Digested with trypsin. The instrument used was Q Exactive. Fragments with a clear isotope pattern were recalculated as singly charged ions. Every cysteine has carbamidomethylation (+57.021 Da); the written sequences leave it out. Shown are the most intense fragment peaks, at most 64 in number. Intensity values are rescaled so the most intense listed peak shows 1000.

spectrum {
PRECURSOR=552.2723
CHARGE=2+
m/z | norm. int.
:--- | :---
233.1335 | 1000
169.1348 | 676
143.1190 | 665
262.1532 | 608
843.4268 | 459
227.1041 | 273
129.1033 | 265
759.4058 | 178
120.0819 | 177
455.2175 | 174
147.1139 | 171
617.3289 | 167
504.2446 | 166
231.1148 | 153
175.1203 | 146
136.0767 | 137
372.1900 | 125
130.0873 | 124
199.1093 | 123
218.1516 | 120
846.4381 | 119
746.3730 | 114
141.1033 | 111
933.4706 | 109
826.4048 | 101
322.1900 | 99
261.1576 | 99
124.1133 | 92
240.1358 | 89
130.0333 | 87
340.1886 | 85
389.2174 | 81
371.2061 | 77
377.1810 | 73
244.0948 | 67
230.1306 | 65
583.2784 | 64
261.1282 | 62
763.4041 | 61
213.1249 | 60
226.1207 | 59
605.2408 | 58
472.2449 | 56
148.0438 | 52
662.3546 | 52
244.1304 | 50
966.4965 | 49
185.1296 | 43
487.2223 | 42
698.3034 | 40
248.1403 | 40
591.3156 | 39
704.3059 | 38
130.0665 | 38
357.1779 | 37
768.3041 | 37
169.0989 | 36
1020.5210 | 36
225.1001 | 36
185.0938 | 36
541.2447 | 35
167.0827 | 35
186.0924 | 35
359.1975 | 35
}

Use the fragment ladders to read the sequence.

Converting the precursor at m/z 552.2723 (2+) to neutral mass gives 1102.530 Da.

Reading the y ions from the C-terminus, with water plus a proton (19.018) as the start:
y1 147.1139: +128.0961 = K
y2 261.1576: +114.0437 = N
y3 389.2174: +128.0598 = Q
y4 504.2446: +115.0272 = D
y5 617.3289: +113.0843 = L/I
y6 746.3730: +129.0441 = E
y7 843.4268: +97.0538 = P
Last y ion to whole peptide (MH+): 260.11 = a gap that may be L/I + M(+15.99), or P + Y (this step gives no order)

b ions: N-terminus first, starting mass one proton (1.007):
b2 261.1282: +260.1209 = a gap that may be L/I + M(+15.99), or P + Y (this step gives no order)
b4 487.2223: +226.0941 = a gap that may be E + P (this step gives no order)

Combined: [gap 260.1209]PELDQNK. These steps give only the mass of each gap. Mass does not tell L from I, so L stands for either.

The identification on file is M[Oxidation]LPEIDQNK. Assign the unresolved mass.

260.1209: M[Oxidation]L, 260.119 by calculation
Its calculated mass is 1102.533 Da, and the precursor gives 1102.530.

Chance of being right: 99%
Interpreted peaks:
mz,ion
129.1033,y1-H2O
130.0873,y1-NH3
147.1139,y1
233.1335,a2
244.1304,y2-NH3
261.1282,b2
261.1576,y2
340.1886,internal-LPE
357.1779,internal-IDQ
371.2061,y3-H2O
372.1900,y3-NH3
389.2174,y3
455.2175,internal-PEID
487.2223,b4
504.2446,y4
583.2784,internal-PEIDQ
617.3289,y5
746.3730,y6
826.4048,y7-NH3
843.4268,y7